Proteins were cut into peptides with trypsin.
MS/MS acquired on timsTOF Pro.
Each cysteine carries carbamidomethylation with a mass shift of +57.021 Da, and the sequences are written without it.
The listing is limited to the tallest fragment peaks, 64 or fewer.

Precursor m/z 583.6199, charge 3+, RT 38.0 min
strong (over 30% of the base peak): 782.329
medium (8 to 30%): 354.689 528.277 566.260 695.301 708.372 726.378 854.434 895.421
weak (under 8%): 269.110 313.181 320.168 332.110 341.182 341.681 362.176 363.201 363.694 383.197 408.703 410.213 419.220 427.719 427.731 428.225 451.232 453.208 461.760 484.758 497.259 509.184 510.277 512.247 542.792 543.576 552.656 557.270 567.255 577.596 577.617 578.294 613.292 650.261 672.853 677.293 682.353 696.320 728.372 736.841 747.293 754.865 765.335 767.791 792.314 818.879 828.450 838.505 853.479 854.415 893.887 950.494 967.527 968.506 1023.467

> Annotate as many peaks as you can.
{"internal SED": 332.110, "b6-H2O^2+": 354.689, "b6^2+": 363.694, "b7^2+": 427.719, "y3": 451.232, "b4-H2O": 510.277, "y8^2+": 512.247, "b4": 528.277, "y4": 566.260, "precursor-H2O^3+": 577.617, "y5-H2O": 677.293, "y5": 695.301, "b6-H2O": 708.372, "b6": 726.378, "y6": 782.329, "b7": 854.434, "y7": 895.421, "b8-NH3": 950.494, "b8": 967.527, "y8": 1023.467}

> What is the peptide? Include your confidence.
LEREPTQLSEDFER
Confidence in the match: 0.99

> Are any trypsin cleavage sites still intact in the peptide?
No cut occurred after R3, so the count is 1.